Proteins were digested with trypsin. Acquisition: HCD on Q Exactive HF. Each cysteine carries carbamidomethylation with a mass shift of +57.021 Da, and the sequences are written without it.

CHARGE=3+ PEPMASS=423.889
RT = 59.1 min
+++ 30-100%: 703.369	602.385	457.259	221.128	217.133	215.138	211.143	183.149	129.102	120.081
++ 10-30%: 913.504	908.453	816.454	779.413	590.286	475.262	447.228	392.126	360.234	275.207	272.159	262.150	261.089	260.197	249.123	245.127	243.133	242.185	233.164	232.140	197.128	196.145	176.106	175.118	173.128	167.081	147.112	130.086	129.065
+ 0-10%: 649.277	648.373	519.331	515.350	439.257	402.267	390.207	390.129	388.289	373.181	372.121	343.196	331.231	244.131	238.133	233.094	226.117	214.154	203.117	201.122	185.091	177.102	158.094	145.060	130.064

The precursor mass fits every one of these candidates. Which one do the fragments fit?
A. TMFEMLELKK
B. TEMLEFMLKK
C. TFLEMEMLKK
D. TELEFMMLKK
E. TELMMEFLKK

Candidate C.

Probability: 99%
Explained peaks:
120.081 → imm. F
129.102 → y(1)-18
130.086 → y(1)-17
147.112 → y(1)
221.128 → a(2)
249.123 → b(2)
275.207 → y(2)
372.121 → internal-EME-18
388.289 → y(3)
390.129 → internal-EME
390.207 → y(6)(2+)
519.331 → y(4)
648.373 → y(5)
779.413 → y(6)
908.453 → y(7)